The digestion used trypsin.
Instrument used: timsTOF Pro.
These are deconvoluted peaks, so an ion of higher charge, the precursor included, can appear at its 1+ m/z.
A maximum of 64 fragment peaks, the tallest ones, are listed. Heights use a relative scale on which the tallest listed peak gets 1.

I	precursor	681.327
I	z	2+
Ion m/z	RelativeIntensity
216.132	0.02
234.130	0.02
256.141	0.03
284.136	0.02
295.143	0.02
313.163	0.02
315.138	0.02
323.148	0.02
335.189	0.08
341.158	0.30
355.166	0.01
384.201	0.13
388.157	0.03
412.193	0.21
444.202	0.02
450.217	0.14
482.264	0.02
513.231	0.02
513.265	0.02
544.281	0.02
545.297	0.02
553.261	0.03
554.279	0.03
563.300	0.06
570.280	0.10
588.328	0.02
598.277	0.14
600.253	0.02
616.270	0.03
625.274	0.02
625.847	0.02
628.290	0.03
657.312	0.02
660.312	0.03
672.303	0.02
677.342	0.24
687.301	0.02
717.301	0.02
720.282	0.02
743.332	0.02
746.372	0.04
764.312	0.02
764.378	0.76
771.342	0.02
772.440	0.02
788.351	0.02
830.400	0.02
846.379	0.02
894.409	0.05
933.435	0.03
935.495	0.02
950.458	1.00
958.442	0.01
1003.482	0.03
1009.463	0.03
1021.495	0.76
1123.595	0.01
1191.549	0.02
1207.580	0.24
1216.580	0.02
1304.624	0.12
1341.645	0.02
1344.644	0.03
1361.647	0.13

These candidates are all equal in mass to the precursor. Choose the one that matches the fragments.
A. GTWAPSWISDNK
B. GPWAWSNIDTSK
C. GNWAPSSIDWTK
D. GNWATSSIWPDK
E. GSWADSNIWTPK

B.

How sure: confident
Fragment annotation: 950.458: y8, 1021.495: y9, 764.378: y7, 341.158: b3, 677.342: y6, 1207.580: y10, 412.193: b4, 450.217: y4, 598.277: b5, 384.201: a4, 1361.647: prec, 1304.624: y11, 570.280: a5, 335.189: y3, 563.300: y5, 894.409: b8-H2O, 746.372: y7-H2O, 1003.482: y9-H2O, 933.435: y8-NH3, 660.312: y6-NH3, 628.290: PWAWS internal, 1009.463: b9-H2O, 444.202: WAW internal, 284.136: PW internal, 545.297: y5-H2O, 313.163: a3, 216.132: y2-H2O, 323.148: b3-H2O